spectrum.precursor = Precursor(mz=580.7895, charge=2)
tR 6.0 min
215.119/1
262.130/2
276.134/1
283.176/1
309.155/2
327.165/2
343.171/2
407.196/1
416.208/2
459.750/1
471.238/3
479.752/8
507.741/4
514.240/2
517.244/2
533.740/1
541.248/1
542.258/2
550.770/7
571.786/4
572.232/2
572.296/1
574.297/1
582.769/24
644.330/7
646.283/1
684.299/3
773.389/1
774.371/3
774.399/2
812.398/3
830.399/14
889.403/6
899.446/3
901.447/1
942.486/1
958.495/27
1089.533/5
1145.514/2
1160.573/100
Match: AMKGERPEDK [secure]
Chemical formula: C47H81N15O17S | Calculated mass: 1159.5656 Da | Precursor error: -1.0 ppm | Intensity explained: 71% | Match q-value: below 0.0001 | Organism: Caulobacter vibrioides | Residues whose order the peaks leave open: R6-E8
Peak identities:
215.119/1 = unassigned
262.130/2 = unassigned
276.134/1 = unassigned
283.176/1 = unassigned
309.155/2 = unassigned
327.165/2 = unassigned
343.171/2 = internal GER
407.196/1 = y7-NH3 2+
416.208/2 = unassigned
459.750/1 = unassigned
471.238/3 = y8-NH3 2+
479.752/8 = y8 2+
507.741/4 = b9 2+
514.240/2 = unassigned
517.244/2 = b5
533.740/1 = unassigned
541.248/1 = unassigned
542.258/2 = unassigned
550.770/7 = unassigned
571.786/4 = p-H2O 2+
572.232/2 = unassigned
572.296/1 = unassigned
574.297/1 = unassigned
582.769/24 = unassigned
644.330/7 = y5
646.283/1 = unassigned
684.299/3 = unassigned
773.389/1 = y6
774.371/3 = unassigned
774.399/2 = unassigned
812.398/3 = y7-H2O
830.399/14 = y7
889.403/6 = unassigned
899.446/3 = b8
901.447/1 = unassigned
942.486/1 = unassigned
958.495/27 = y8
1089.533/5 = y9
1145.514/2 = unassigned
1160.573/100 = p

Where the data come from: The sample derives from Caulobacter vibrioides NA1000. Conditions of this sample: strain: NA1000; material: whole cells. The proteins had been digested by trypsin. Tandem mass spectra were obtained on timsTOF Pro.